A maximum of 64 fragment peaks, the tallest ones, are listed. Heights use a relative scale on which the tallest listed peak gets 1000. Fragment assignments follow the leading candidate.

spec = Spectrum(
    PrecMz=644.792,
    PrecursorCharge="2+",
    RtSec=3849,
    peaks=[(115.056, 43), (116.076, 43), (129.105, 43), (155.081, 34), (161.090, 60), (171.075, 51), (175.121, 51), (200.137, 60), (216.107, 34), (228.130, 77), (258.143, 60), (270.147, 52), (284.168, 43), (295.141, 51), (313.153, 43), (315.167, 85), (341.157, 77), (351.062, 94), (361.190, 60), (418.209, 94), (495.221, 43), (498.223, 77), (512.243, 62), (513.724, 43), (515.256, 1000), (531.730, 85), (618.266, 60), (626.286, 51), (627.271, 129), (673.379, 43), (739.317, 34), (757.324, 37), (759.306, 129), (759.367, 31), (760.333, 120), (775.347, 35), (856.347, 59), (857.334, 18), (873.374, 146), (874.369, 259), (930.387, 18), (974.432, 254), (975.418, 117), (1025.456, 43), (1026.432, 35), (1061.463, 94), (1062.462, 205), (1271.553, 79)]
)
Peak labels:
175.12 → y1 +R
361.19 → y3 +GE
418.21 → y4 +G
515.26 → y5 +P
873.37 → y8 +NDE
974.43 → y9 +T
1061.46 → y10 +S
228.13 → b3 +GGL
315.17 → b4 +S
498.22 → y5-NH3
626.29 → y6-H2O
856.35 → y8-NH3
512.24 → b6-H2O
627.27 → b7-H2O
200.14 → a3
155.08 → int. PG
Best hit: GGLSTNDEPGGER
How sure: 99%
PTMs: none
Formula: C50H81N17O23
Theoretical neutral mass: 1287.5691 Da
Cleavages seen: 7 of 12
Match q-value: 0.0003
Precursor neutral mass: 1287.569 Da

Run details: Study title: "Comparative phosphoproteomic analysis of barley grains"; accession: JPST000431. Recorded for this sample: organism: Hordeum vulgare; material: seed embryo; extract: phosphopeptide enrichment (HAMMOC). Cleaved with trypsin. Instrument: TripleTOF 5600.